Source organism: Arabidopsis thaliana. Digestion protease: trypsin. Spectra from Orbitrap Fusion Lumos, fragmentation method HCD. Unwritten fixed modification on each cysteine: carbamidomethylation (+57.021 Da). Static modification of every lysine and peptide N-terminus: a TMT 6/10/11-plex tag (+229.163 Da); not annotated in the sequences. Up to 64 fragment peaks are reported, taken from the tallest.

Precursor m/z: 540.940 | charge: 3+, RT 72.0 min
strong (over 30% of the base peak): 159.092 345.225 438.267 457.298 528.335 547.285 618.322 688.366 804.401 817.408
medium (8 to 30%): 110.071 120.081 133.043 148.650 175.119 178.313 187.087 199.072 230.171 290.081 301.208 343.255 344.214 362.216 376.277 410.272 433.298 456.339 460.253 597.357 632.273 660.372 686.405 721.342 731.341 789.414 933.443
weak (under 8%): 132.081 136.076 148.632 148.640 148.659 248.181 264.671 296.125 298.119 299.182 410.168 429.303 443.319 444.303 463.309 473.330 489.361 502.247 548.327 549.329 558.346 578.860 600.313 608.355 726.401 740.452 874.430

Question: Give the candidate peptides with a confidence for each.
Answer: NLACEWASDGIR
Certainty: 99%

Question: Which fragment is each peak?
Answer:
* 133.04 = Imm-C(cam)
* 159.09 = Imm-W
* 175.12 = y1
* 230.17 = whole tag
* 290.08 = int CE
* 344.21 = b1
* 345.23 = y3
* 429.30 = a2
* 457.30 = b2
* 460.25 = y4
* 528.34 = b3
* 547.29 = y5
* 600.31 = y6-H2O
* 618.32 = y6
* 660.37 = a4
* 688.37 = b4
* 789.41 = a5
* 804.40 = y7
* 817.41 = b5
* 933.44 = y8

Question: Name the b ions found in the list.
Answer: b1, b2, b3, b4 and b5.

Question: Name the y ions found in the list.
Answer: y1, y3, y4, y5, y6, y7 and y8.